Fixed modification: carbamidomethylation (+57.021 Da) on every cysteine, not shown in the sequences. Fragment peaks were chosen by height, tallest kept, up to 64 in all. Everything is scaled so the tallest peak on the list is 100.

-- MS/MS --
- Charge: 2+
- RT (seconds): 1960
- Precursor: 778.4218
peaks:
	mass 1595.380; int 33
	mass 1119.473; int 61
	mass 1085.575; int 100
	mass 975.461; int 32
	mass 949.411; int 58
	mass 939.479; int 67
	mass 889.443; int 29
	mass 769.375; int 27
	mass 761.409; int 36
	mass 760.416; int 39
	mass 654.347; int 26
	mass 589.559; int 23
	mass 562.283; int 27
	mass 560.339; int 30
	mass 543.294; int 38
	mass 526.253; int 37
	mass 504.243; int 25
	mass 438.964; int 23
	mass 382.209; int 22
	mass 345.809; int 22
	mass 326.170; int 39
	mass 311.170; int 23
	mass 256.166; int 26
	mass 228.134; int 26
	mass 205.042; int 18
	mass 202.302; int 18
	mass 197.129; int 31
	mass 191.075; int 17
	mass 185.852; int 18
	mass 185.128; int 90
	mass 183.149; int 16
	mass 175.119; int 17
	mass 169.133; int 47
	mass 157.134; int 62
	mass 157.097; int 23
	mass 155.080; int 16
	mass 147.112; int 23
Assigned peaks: {"147.112": "y1", "560.339": "y5", "760.416": "y7", "1085.575": "y10", "543.294": "y10^2+", "185.128": "b2", "256.166": "b3", "157.134": "a2", "311.170": "int(NPV)", "326.170": "int(PVE)", "526.253": "int(PVEEA)", "654.347": "int(PVEEAK)"}
Candidate sequences:
#1 ALATNPVEEAKDAVK (highly likely, 90%)
Mods: none; Molecular formula: C67H114N18O24; Intensity explained: 42%; Bond coverage: 6 of 14; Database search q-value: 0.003; Protein: Mitochondrial pyruvate carrier (MMYC01_203970, A0A175W8F7); Location: 137-151; Neutral mass: 1554.829 Da; Residues the ladder does not order: A1-L2, T4-N5, P6-E8, E9-A10, K11-V14

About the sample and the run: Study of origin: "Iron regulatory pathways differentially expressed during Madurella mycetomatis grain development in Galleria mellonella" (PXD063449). Species of origin: Madurella mycetomatis. Sample details: strain: MM55; material: mycelia; treatment: iron limitation; time: 7 days; medium: iron-deplete yeast nitrogen base with glucose and glutamine, pH 6.5; extract: SDS lysate, FASP tryptic digest. Protease used: trypsin. The fragmentation method was HCD, and the measurements were made on Q Exactive.